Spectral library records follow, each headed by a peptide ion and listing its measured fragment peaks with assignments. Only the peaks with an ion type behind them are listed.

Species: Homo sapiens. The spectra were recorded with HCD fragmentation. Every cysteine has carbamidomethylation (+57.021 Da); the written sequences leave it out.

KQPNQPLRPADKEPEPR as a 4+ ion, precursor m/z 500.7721
	175.119|11 <y1>
	212.103|17 <internal PN>
	239.151|22 <b2-18>
	240.134|24 <b2-17>
	249.638|38 <y4^2+>
	255.147|7 <y2-17>
	257.161|10 <b2>
	272.172|88 <y2>
	340.162|16 <internal QPN>
	498.268|100 <y4>
	581.976|36 <y15^3+>
	614.825|19 <b11-17^2+>
	623.338|11 <b11^2+>
	627.312|5 <y5>
	687.384|9 <b12^2+>
	687.886|10 <b12^2+ isotope>
	693.880|5 <y12-18^2+>
	702.885|39 <y12^2+>
	751.915|9 <b13^2+>
	755.406|10 <y6>
	758.402|8 <y13-17^2+>
	758.905|9 <y13-17^2+ isotope>
	823.932|11 <y14^2+>
	824.432|13 <y14^2+ isotope>
Assignment confidence: 99%

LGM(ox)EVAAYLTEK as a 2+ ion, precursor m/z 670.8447
	136.076|7 <imm(Y)>
	143.118|5 <a2>
	147.113|8 <y1>
	277.084|8 <internal M(ox)E>
	318.148|8 <b3>
	334.106|13 <internal GM(ox)E>
	377.204|17 <y3>
	447.191|16 <b4>
	490.286|9 <y4>
	653.354|21 <y5>
	724.389|39 <y6>
	795.426|100 <y7>
	894.490|50 <y8>
	1023.539|54 <y9>
Assignment confidence: 99%

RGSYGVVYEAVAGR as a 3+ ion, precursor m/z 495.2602
	136.076|78 <imm(Y)>
	158.092|9 <y1-17>
	175.119|18 <y1>
	215.114|7 <y2-17>
	232.140|15 <y2>
	265.118|15 <internal YE-28>
	286.151|9 <y3-17>
	293.113|20 <internal YE>
	303.177|32 <y3>
	364.150|8 <internal YEA>
	402.246|42 <y4>
	473.283|94 <y5>
	521.247|42 <b5>
	584.317|11 <y6-18>
	592.320|49 <a6>
	602.326|66 <y6>
	620.315|100 <b6>
	691.389|52 <a7>
	719.383|93 <b7>
	765.389|70 <y7>
	854.448|10 <a8>
	864.452|9 <y8>
	882.445|19 <b8>
	1011.490|13 <b9>
	1082.529|7 <b10>
Assignment confidence: 99%

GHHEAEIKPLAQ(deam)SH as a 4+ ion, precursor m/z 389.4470
	110.072|99 <imm(H)>
	156.077|100 <y1>
	183.149|40 <internal PL-28>
	195.088|30 <b2>
	201.087|16 <internal EA>
	211.144|22 <internal PL>
	225.099|29 <y2-18>
	231.098|22 <b4^2+>
	243.109|72 <y2>
	266.617|29 <b5^2+>
	282.181|12 <internal PLA>
	314.136|74 <b3-18>
	327.167|28 <y6^2+>
	331.139|17 <b6^2+>
	332.147|38 <b3>
	354.141|24 <y3-18>
	372.151|17 <y3>
	384.944|14 <prec-18^4+>
	385.196|14 <prec-18^4+ isotope>
	443.187|66 <y4>
	461.189|28 <b4>
	503.272|13 <y9-18^2+>
	532.229|18 <b5>
	556.273|25 <y5>
	653.326|58 <y6>
	661.269|47 <b6>
	774.355|18 <b7>
Assignment confidence: 99%